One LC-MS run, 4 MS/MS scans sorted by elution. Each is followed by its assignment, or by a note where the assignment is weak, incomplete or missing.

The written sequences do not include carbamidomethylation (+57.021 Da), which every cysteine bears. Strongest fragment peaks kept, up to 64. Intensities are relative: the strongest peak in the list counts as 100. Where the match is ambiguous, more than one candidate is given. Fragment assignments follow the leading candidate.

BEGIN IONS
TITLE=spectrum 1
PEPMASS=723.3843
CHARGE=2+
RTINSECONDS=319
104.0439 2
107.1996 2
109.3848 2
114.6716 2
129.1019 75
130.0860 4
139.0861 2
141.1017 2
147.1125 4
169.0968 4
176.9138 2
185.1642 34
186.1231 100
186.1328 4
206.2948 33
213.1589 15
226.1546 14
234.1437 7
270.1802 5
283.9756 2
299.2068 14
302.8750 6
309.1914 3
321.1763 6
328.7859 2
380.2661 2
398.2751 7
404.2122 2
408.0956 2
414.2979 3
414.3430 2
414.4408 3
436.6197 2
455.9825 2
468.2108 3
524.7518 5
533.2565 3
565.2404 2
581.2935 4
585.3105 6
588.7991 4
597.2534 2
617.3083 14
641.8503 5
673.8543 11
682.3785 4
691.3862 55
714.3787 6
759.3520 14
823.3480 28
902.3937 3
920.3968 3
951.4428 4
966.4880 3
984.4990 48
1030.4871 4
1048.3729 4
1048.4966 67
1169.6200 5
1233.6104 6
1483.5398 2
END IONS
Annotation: y1 at 147.1125, y2 at 234.1437, y3 at 321.1763, y4 at 468.2108, y5 at 597.2534, y7 at 823.3480, y8 at 951.4428, y9 at 1048.4966, y9 2+ at 524.7518, y10 2+ at 588.7991, y11 at 1233.6104, y11 2+ at 617.3083, y12 2+ at 673.8543, b2 at 213.1589, b3 at 270.1802, b4 at 398.2751, y1-H2O at 129.1019, y1-NH3 at 130.0860, y4-CH4SO at 404.2122, y5-CH4SO at 533.2565, y7-CH4SO at 759.3520, y9-CH4SO at 984.4990, y9-H2O at 1030.4871, y11-CH4SO at 1169.6200, y11-CH4SO 2+ at 585.3105, y12-CH4SO 2+ at 641.8503, b4-H2O at 380.2661, a2 at 185.1642, precursor-CH4SO 2+ at 691.3862, precursor-H2O 2+ at 714.3787, int LGK at 299.2068, int PKPEE at 581.2935
Match: VLGKPKPEEM[+15.9949]SSK (prob. 0.99)
Mods: oxidation on M10
Calculated mass: 1444.7596 Da
Cleavages seen: 11 of 12

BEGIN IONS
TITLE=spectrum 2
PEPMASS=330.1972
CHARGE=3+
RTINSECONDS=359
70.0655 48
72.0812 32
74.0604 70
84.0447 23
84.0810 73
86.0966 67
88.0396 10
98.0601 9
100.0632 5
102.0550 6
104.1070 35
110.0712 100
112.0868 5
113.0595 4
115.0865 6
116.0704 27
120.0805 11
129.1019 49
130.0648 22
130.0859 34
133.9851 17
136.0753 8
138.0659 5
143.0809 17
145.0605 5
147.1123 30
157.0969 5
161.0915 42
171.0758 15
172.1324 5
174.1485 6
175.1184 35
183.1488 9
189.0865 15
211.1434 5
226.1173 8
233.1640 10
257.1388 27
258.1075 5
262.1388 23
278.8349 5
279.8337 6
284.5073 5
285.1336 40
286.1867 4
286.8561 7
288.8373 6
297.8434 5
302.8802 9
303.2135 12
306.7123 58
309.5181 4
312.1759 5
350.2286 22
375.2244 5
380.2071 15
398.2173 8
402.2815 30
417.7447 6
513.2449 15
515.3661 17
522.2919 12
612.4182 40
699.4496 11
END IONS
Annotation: no ion series assigned
Match: no reliable match

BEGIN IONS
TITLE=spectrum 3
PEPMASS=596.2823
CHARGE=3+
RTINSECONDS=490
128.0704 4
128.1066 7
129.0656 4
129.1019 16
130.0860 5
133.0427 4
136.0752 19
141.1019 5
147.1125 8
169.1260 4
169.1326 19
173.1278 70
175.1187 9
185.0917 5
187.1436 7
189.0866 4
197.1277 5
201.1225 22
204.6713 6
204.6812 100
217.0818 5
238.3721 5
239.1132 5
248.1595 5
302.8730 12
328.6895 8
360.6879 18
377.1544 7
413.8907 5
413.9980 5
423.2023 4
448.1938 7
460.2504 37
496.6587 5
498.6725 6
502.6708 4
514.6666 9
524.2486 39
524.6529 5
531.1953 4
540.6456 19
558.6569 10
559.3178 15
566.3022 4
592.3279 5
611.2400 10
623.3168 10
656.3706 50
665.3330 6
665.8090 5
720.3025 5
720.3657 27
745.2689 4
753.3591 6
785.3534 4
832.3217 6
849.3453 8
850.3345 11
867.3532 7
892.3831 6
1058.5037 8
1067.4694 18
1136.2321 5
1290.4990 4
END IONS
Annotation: y1 at 175.1187, y3 at 423.2023, y4 at 524.2486, y5 at 623.3168, y6 at 720.3657, y6 2+ at 360.6879, y12 2+ at 665.8090, b2 at 201.1225, b6 at 665.3330, b10 at 1067.4694, y4-CH4SO at 460.2504, y5-CH4SO at 559.3178, y6-CH4SO at 656.3706, y6-CH4SO 2+ at 328.6895, y10-CH4SO at 1058.5037, y14-NH3 2+ at 785.3534, a2 at 173.1278
Match: TVQQHAGETDPVTTM[+15.9949]R (prob. 0.95)
Mods: oxidation on M15
Calculated mass: 1785.8316 Da
Cleavages seen: 8 of 15

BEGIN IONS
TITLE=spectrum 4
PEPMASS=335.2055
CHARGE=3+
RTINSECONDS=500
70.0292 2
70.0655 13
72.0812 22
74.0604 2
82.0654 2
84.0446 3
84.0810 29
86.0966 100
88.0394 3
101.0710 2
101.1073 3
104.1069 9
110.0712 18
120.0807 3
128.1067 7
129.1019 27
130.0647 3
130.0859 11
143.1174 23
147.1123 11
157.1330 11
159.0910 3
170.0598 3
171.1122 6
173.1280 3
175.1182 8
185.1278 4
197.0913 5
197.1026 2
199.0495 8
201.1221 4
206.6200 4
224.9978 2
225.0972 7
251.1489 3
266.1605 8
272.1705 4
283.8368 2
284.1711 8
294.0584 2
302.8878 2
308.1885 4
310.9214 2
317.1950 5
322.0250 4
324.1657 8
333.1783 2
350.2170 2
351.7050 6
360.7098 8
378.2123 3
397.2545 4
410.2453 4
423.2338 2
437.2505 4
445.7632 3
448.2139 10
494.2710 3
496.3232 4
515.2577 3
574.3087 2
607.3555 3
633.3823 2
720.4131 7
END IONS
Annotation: y1 at 147.1123, y1 2+ at 74.0604, y5 at 633.3823, y5 2+ at 317.1950, y6 at 720.4131, y6 2+ at 360.7098, y7 2+ at 410.2453, y8 2+ at 445.7632, b2 at 185.1278, y1-H2O at 129.1019, y1-NH3 at 130.0859, y6-H2O 2+ at 351.7050, y8-NH3 2+ at 437.2505, a2 at 157.1330, int AV-CO at 143.1174, int AV at 171.1122, Imm-V at 72.0812, Imm-K-NH3 at 84.0810, Imm-L/I at 86.0966, Imm-K at 101.1073
Match: LAVSKMLNK (prob. 0.30)

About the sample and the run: This sample is of Mus musculus origin. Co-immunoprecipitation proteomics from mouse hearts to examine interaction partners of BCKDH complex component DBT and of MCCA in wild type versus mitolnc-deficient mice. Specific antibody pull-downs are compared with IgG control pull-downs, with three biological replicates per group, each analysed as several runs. Experimental condition: genotype: wild type; treatment: anti-MCCA antibody pull-down. The proteins underwent trypsin digestion. Mass spectrometer: Q Exactive. Fragmentation method: HCD.